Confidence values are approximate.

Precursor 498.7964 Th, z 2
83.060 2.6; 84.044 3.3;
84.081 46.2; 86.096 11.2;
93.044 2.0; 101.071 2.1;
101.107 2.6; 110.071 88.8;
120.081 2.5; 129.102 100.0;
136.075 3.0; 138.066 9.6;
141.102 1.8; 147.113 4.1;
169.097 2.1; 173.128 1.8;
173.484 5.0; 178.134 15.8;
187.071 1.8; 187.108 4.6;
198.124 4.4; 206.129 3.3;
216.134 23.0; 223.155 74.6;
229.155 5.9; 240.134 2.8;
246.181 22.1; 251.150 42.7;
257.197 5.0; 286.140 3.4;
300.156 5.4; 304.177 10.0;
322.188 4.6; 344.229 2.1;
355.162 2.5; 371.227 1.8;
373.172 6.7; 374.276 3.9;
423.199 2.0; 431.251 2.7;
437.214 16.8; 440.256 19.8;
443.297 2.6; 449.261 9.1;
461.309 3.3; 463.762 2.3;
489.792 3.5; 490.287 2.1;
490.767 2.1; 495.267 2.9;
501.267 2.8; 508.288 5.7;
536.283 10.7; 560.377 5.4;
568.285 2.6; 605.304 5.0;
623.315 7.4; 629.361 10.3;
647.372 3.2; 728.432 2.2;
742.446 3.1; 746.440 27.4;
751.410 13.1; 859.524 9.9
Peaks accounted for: 246.181 (y2) | 374.276 (y3) | 461.309 (y4) | 560.377 (y5) | 746.440 (y7) | 859.524 (y8) | 251.150 (b2) | 322.188 (b3) | 437.214 (b4) | 536.283 (b5) | 623.315 (b6) | 751.410 (b7) | 440.256 (b8^2+) | 229.155 (y2-17) | 443.297 (y4-18) | 728.432 (y7-18) | 304.177 (b3-18) | 605.304 (b6-18) | 431.251 (b8-18^2+) | 223.155 (a2) | 508.288 (a5) | 489.792 (precursor-18^2+) | 490.287 (precursor-17^2+) | 169.097 (VS-18 internal) | 187.071 (AD internal) | 187.108 (VS internal) | 198.124 (SK-18 internal) | 216.134 (SK internal) | 257.197 (KK internal) | 286.140 (ADV internal) | 300.156 (IAD internal) | 344.229 (SKK internal) | 373.172 (ADVS internal) | 84.081 (imm K-17) | 86.096 (imm L/I) | 101.107 (imm K) | 110.071 (imm H)
Candidate: HIADVSKKV (secure, 99%)
Mass error: +1.9 ppm
Explained intensity: 71%
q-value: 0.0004
Source protein: Syntaxin-binding protein 2 (STXBP2, Q15833)
Protein's organism: Homo sapiens

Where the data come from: The analysed material came from Homo sapiens. Sample details: run type: fraction series; strain: SK-N-MC expressing HLA-A*02:01; material: cells; health: Ewing sarcoma; treatment: interferon gamma; dose: 100 IU/mL; time: 24 h; extract: HLA class I peptides (bb7.2 immunoprecipitation); fraction: 10. Data were acquired on peptides that had not been treated with a protease. Instrument and fragmentation method: Orbitrap Fusion, HCD.